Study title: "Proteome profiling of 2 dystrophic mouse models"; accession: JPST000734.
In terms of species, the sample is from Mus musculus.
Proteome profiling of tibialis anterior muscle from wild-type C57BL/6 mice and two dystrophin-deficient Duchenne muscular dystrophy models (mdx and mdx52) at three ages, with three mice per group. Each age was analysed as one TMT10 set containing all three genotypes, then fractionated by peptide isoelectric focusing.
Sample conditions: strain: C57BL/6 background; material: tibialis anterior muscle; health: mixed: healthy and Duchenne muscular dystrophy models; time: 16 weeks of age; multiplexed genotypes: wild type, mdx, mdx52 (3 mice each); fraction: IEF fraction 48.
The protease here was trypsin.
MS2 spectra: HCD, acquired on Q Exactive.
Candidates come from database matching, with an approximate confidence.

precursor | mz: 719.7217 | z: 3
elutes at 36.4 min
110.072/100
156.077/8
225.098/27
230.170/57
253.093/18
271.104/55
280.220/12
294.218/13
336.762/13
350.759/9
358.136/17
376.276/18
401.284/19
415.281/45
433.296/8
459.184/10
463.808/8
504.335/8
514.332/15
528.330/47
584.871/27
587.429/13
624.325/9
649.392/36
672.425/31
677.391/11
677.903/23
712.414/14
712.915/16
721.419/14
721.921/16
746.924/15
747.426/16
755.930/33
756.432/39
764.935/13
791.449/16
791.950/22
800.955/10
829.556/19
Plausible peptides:
  (+229.16)-K(+229.16)IEPELEGSSAVTSHD - very high, 99%
Modifications: a TMT 6/10/11-plex tag on the N-terminus and a TMT 6/10/11-plex tag on K1
Formula: C87[13C]8H155N21[15N]2O33
Precursor error: +3.1 ppm
Species: Mus musculus
Precursor neutral mass: 2156.143 Da
Peptide ends: one end was not made by the enzyme
Residues the ladder does not order: A11-V12, H15-D16
Identified fragments:
ion	m/z
imm H	110.072
internal SH	225.098
tag ion	230.170
y2-H2O	253.093
y2	271.104
b1(2+)	294.218
b2(2+)	350.759
y3	358.136
b3(2+)	415.281
y4	459.184
b4(2+)	463.808
b5(2+)	528.330
b6(2+)	584.871
b1	587.429
b7(2+)	649.392
b8(2+)	677.903
b9-H2O(2+)	712.414
b9-H2O(2+) isotope	712.915
b9(2+)	721.419
b9(2+) isotope	721.921
b10-H2O(2+)	755.930
b10-H2O(2+) isotope	756.432
b10(2+)	764.935
b11-H2O(2+)	791.449
b11-H2O(2+) isotope	791.950
b3	829.556